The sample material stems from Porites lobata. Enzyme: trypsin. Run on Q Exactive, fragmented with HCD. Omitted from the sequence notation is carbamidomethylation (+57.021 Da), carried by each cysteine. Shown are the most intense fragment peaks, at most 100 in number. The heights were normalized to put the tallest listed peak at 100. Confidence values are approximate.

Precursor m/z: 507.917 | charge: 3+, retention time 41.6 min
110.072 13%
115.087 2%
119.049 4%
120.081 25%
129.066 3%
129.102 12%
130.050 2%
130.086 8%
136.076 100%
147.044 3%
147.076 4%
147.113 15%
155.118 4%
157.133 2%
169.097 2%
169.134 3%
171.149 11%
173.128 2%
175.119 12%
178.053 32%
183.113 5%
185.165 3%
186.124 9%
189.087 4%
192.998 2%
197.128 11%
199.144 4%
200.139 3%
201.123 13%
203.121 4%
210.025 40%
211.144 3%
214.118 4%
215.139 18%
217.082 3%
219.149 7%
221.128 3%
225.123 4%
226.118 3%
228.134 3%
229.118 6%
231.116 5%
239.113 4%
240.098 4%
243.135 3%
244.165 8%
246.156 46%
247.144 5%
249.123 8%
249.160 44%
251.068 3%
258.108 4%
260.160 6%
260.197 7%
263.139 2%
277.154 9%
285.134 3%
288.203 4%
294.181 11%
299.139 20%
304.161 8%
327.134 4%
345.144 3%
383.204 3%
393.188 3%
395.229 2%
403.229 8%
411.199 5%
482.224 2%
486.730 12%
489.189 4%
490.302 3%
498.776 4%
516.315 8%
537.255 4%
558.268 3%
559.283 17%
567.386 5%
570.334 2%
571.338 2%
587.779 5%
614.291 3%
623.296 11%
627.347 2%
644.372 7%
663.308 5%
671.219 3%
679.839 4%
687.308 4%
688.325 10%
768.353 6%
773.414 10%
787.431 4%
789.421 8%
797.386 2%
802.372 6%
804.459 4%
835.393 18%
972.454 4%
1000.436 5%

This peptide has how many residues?
Residues: 13.

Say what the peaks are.
ion	m/z
y1 +R	175.119
y2 +A	246.156
y5 +PTD	559.283
y6 +E	688.325
y7 +F	835.393
y8 +H	972.454
y8^2	486.730
y9^2 +T	537.255
y10^2 +T	587.779
y11^2 +A	623.296
y12^2 +L	679.839
b2 +YL	277.154
y11-18^2	614.291
a2	249.160
TD-28 internal	189.087
TD internal	217.082
TH internal	239.113
HF internal	285.134
ATTH internal	411.199
H immonium	110.072
F immonium	120.081
Y immonium	136.076

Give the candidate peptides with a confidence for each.
YLATTHFEPTDAR - 0.99

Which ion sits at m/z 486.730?
You are looking at y8^2 at m/z 486.730, which corresponds to the last 8 residues (HFEPTDAR), charge 2+.

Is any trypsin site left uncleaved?
No missed sites.

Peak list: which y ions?
y1, y2, y5, y6, y7, y8, y9, y10, y11 and y12.

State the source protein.
Aminopeptidase (PLOB_00050145, A0ABN8Q1J9), residues 240 to 252.